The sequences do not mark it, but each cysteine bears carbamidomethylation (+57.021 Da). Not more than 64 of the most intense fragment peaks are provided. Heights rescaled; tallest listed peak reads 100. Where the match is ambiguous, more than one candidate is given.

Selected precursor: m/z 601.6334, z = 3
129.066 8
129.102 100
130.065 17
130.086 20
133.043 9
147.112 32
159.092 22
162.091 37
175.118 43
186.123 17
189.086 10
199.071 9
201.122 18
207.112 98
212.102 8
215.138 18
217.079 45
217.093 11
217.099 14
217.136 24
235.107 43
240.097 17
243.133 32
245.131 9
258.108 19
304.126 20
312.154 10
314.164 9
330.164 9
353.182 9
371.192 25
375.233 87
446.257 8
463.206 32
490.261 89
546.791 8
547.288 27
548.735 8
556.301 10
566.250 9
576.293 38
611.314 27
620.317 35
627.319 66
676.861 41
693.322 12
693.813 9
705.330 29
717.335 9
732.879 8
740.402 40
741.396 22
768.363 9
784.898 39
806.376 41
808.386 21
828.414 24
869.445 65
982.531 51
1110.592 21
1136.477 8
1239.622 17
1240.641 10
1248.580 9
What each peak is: 175.118 is y1 +R; 375.233 is y3 +SI; 490.261 is y4 +N(+0.98); 627.319 is y5 +H; 314.164 is y5²⁺; 740.402 is y6 +L; 869.445 is y7 +E; 982.531 is y8 +I; 1110.592 is y9 +Q; 1239.622 is y10 +E; 620.317 is y10²⁺; 676.861 is y11²⁺ +L; 784.898 is y13²⁺ +SE; 828.414 is y14²⁺ +S; 235.107 is b2 +FS; 546.791 is y9-H2O²⁺; 547.288 is y9-NH3²⁺; 611.314 is y10-H2O²⁺; 217.099 is b2-H2O; 304.126 is b3-H2O; 806.376 is b14-NH3²⁺; 207.112 is a2; 189.086 is internal SE-CO; 199.071 is internal SE-H2O; 201.122 is internal SI; 215.138 is internal EL-CO; 217.079 is internal SE; 240.097 is internal EQ-H2O; 243.133 is internal EL; 258.108 is internal EQ; 312.154 is internal SEL-H2O; 330.164 is internal SEL; 353.182 is internal LEQ-H2O; 371.192 is internal LEQ
Best candidate: FSSELEQIELHN(+0.98)SIR - 0.99
Mods: deamidation on N12 | Calculated monoisotopic mass: 1801.8846 Da | Precursor mass error: -3.5 ppm | Intensity explained: 67% | Source protein: Translation machinery-associated protein 16 (TMA16, Q96EY4) | Observed mass: 1801.878 Da

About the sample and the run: The biological source of the sample is Homo sapiens. Experimental condition: strain: K562; treatment: none (nuclear proteome); extract: nuclear extract, FASP digest; method: label-free, SAX fractionation; fraction: SAX pH 4. Proteins were proteolysed with trypsin. The fragmentation method was HCD.